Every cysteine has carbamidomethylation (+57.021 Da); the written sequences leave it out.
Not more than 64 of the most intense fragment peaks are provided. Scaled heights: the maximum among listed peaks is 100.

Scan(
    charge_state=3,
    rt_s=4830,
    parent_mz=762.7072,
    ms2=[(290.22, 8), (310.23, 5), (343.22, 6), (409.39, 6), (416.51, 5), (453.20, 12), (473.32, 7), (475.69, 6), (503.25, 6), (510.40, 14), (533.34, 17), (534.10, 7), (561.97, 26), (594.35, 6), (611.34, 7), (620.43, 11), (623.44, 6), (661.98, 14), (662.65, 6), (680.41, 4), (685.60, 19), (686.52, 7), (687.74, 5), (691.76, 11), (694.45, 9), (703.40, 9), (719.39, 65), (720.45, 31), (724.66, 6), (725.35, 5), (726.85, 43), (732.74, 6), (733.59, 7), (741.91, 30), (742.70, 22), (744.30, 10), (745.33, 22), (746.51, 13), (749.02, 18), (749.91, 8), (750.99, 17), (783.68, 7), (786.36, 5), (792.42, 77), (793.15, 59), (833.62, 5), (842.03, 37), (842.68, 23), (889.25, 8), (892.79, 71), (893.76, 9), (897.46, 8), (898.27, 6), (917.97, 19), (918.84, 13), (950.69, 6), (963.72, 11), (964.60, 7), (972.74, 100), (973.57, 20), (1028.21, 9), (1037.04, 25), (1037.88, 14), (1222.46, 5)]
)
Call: GGVECTVTCTVGDLHAITPHR(+6) - 99%
Modified residues: a heavy SILAC label on R21
Calculated monoisotopic mass: 2285.0988 Da
Precursor mass error: +0.4 ppm
Matched intensity: 43%
Cleavages seen: 9 of 20
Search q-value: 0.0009
Peaks accounted for:
y17 2+: 972.74
y14 2+: 792.42
y16 2+: 892.79
y15 2+: 842.03
y13 2+: 741.91
y10 2+ or y15 3+: 561.97
y18 2+: 1037.04
b10 2+ or y9 2+: 533.34
y12 2+: 661.98
y17-H2O 2+: 963.72
y18 3+: 691.76
b7: 703.40
y18-H2O 2+: 1028.21
b4: 343.22
y8: 950.69
b5: 503.25
b8-H2O: 786.36
b14 2+: 725.35

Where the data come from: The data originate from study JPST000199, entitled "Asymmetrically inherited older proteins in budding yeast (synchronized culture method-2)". Material from Saccharomyces cerevisiae was analysed. Sample conditions: run type: fraction series; material: mother cells; time: one synchronized cell cycle from virgin G1 cells; fraction: 14. enzyme=trypsin. MS/MS acquired on LTQ Orbitrap. MS2 resolution: low (0.5 m/z tolerance).